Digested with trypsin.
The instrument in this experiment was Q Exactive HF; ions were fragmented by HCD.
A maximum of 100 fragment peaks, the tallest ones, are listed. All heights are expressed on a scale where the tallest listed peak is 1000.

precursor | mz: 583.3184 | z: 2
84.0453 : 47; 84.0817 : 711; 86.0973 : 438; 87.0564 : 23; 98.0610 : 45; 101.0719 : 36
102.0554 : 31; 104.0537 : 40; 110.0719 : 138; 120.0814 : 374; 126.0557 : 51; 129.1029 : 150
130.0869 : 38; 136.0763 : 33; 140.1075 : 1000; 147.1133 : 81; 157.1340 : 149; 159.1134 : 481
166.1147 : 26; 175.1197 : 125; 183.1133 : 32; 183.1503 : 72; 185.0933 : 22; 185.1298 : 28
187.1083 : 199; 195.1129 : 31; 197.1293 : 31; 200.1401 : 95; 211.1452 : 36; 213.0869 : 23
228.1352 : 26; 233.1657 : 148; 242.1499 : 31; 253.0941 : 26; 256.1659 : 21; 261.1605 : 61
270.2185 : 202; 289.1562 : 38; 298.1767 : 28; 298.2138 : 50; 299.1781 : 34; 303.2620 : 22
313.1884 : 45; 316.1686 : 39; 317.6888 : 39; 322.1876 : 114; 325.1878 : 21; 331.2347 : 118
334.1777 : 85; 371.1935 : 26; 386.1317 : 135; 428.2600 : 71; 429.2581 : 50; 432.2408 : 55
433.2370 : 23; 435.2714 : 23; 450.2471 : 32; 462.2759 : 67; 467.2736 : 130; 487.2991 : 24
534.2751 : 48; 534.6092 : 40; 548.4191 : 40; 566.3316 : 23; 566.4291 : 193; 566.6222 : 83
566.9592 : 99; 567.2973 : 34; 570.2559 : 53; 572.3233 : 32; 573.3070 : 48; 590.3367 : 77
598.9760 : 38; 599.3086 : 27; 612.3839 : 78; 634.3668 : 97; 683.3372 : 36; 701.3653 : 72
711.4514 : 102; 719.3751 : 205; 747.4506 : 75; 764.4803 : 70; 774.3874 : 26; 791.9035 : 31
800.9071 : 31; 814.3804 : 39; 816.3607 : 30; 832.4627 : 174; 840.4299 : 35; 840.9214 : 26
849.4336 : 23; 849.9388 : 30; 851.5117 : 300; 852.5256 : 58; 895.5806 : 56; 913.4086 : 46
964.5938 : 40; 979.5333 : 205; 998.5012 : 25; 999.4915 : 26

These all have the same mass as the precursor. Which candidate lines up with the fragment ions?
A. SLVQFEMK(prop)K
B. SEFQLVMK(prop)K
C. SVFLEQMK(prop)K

Result: C, SVFLEQMK(prop)K. Looking at matched b and y ions, we get 3 for A, 3 for B and 9 for C.

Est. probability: 0.90
Assigned peaks:
147.1133	y1 +K
331.2347	y2 +K(prop)
462.2759	y3 +M
590.3367	y4 +Q
719.3751	y5 +E
832.4627	y6 +L
979.5333	y7 +F
187.1083	b2 +SV
334.1777	b3 +F
129.1029	y1-18
130.0869	y1-17
572.3233	y4-18
573.3070	y4-17
701.3653	y5-18
316.1686	b3-18
159.1134	a2
371.1935	internal-LEQ
84.0453	immonium E-18
84.0817	immonium K-17
86.0973	immonium L/I
101.0719	immonium Q
102.0554	immonium E
104.0537	immonium M
120.0814	immonium F